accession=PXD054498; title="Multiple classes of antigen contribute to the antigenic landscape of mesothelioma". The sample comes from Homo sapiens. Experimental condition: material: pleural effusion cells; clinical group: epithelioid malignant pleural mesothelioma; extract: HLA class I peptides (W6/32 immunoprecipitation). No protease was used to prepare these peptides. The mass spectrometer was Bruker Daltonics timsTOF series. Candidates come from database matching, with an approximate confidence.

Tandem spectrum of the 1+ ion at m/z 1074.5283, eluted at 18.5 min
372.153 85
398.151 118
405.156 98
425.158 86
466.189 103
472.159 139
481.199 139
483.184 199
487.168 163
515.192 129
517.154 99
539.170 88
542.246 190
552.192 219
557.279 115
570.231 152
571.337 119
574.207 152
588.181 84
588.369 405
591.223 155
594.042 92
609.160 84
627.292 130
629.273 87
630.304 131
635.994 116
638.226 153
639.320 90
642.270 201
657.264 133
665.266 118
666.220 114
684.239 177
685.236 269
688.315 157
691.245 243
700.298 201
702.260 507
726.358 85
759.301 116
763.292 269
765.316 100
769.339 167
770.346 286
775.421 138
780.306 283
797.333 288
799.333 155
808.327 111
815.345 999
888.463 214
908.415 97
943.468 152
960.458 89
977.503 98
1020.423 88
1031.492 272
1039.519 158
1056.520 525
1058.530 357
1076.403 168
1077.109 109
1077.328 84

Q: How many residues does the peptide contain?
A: Residues: 10.

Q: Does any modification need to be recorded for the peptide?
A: No, nothing to report.

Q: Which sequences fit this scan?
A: GENADSQIKL - 99%

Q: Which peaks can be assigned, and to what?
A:
372.153  b4+
487.168  b5+
571.337  y5-NH3+
574.207  b6+
588.369  y5+
684.239  b7-H2O+
685.236  b7-NH3+
702.260  b7+
797.333  b8-H2O+
815.345  b8+
888.463  y8+
943.468  b9+
1056.520  precursor-H2O+

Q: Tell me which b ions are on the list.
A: b4, b5, b6, b7, b8 and b9.

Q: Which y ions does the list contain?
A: y5 and y8.

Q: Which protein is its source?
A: Histone H1.0 (H1-0, P07305), residues 61 to 70.